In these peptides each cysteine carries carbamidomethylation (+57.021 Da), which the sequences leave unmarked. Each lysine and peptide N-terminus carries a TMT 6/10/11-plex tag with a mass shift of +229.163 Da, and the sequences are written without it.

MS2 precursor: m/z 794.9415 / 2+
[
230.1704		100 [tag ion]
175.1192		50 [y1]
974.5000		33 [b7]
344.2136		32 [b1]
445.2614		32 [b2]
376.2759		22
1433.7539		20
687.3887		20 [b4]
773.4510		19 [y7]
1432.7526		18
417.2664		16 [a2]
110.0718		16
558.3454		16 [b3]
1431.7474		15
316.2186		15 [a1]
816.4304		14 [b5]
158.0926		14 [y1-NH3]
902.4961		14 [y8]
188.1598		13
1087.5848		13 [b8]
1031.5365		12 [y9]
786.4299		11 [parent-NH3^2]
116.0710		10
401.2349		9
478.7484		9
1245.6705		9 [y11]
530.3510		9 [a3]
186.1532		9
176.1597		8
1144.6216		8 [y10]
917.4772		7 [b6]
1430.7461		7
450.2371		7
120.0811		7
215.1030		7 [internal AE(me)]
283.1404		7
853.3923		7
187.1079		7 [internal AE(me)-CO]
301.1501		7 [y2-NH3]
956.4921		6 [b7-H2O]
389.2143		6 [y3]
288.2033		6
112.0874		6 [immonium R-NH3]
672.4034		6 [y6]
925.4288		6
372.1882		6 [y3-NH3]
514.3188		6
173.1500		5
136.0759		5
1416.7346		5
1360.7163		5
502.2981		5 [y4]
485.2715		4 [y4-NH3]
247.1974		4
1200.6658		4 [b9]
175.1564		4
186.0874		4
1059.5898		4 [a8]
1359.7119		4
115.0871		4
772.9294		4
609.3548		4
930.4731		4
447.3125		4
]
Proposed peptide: NTIEETGILAE(me)R 90%
Modified residues: methylation on E11
Molecular formula: C65[13C]4H118N17[15N]O24
Calculated mass: 1587.8671 Da
Cleavages seen: 10 of 11
From protein: Laminin subunit gamma-1 (Lamc1, P02468)
Organism: Mus musculus
Observed mass: 1587.868 Da
Residues the ladder does not order: A10-E11

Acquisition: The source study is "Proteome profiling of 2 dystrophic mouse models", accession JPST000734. Sample from Mus musculus. Sample details: strain: C57BL/6 background; material: tibialis anterior muscle; health: mixed: healthy and Duchenne muscular dystrophy models; time: 16 weeks of age; multiplexed genotypes: wild type, mdx, mdx52 (3 mice each); fraction: IEF fraction 48. Protease for the digest: trypsin. Data were collected with HCD fragmentation on Q Exactive.